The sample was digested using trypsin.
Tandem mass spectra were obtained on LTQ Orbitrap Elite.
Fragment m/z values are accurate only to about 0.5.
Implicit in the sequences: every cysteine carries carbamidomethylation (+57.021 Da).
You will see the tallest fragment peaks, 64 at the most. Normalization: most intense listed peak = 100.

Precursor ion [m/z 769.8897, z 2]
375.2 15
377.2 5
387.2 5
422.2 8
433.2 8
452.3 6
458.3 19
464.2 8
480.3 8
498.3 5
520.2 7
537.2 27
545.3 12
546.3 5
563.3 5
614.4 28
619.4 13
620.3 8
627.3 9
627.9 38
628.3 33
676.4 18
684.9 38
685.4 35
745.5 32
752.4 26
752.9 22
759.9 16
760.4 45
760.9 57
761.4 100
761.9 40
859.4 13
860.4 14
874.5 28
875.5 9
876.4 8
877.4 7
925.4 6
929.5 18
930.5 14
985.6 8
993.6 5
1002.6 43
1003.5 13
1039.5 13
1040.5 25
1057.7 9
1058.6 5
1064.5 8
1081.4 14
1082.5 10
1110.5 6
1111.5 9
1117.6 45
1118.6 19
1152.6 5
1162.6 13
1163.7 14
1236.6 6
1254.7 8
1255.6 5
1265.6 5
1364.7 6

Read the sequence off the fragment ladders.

From precursor m/z 769.8897 and charge 2+, the neutral mass comes to 1537.765 Da.

With water plus a proton (19.018) as the starting point, the y ladder from the C-terminus reads:
y(n) 387.2: +368.2 = a gap, left open
y(n) 458.3: +71.1 = A
y(n) 614.4: +156.1 = a mass that would fit R, or G + V
y(n) 745.5: +131.1 = M
y(n) 874.5: +129.0 = E
y(n) 1002.6: +128.1 = K/Q
y(n) 1117.6: +115.0 = D
y(n) 1254.7: +137.1 = H
Subtracting the last y ion from MH+: 284.1 = a mass that would fit F + H, or H + M(+15.99), or K/Q + R

b ladder, read from the N-terminal end, beginning with a proton (1.007):
b(n) 422.2: +421.2 = a gap, left open
b(n) 537.2: +115.0 = D
b(n) 925.4: +388.2 = a gap, left open
b(n) 1081.4: +156.0 = a mass that would fit R, or G + V
b(n) 1152.6: +71.2 = A
b(n) 1265.6: +113.0 = L/I
b(n) 1364.7: +99.1 = V
MH+ minus water minus the last b ion: 156.1 = R

Result: [284.1 Da]HD(K/Q)EM[156.0 Da]ALVR, incomplete where a mass is shown. Leu and Ile weigh the same, so both are written L.

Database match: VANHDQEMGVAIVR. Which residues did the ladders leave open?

VAN weighs 284.148, for the gap of 284.1.
GV weighs 156.090, for the gap of 156.0.
Whole peptide: calculated 1537.767 Da, measured 1537.765.

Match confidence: very high, 99%
What each peak is:
* 387.2 = y3
* 422.2 = b4
* 458.3 = y4
* 520.2 = b5-NH3
* 537.2 = b5
* 614.4 = y6
* 627.9 = y11²⁺
* 684.9 = y12²⁺
* 745.5 = y7
* 760.9 = precursor-H2O²⁺
* 874.5 = y8
* 875.5 = y8 M+1
* 925.4 = b8
* 985.6 = y9-NH3
* 1002.6 = y9
* 1003.5 = y9 M+1
* 1064.5 = b10-NH3
* 1081.4 = b10
* 1082.5 = b10 M+1
* 1117.6 = y10
* 1118.6 = y10 M+1
* 1152.6 = b11
* 1236.6 = y11-H2O
* 1254.7 = y11
* 1255.6 = y11 M+1
* 1265.6 = b12
* 1364.7 = b13